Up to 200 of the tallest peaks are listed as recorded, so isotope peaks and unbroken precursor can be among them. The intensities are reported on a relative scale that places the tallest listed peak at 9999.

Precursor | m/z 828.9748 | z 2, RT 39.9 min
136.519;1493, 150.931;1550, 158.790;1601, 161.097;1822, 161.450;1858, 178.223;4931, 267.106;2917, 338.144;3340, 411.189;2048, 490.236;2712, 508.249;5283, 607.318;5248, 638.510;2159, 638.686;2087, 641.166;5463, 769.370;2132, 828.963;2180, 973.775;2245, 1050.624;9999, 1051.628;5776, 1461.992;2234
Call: EHAVAVPAPGLVAIAGGK
Reliability: possible, 60%
Precursor neutral mass: 1655.935 Da
Ions assigned:
1050.624	y12
1051.628	y12 iso1
508.249	b5
607.318	b6
338.144	b3
267.106	b2
490.236	b5-H2O

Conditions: organism=Mycolicibacterium smegmatis. Anti-FLAG M2 resin immunoprecipitation from lysates, elution with 3x FLAG peptide, tryptic digestion; nanoLC on Acclaim PepMap100 50 cm column coupled to Orbitrap Fusion Lumos, label-free. Recorded for this sample: material: cells; genotype: ApeB-FLAG; treatment: anhydrotetracycline induction; dose: 10 ng/mL anhydrotetracycline; time: stationary phase (24 h); medium: Middlebrook 7H9 with 0.2% glycerol and 0.05% Tween 80; extract: anti-FLAG immunoprecipitation eluate. Proteolysis was carried out with trypsin. Mass spectrometer: Orbitrap Fusion Lumos. Fragmentation method: HCD.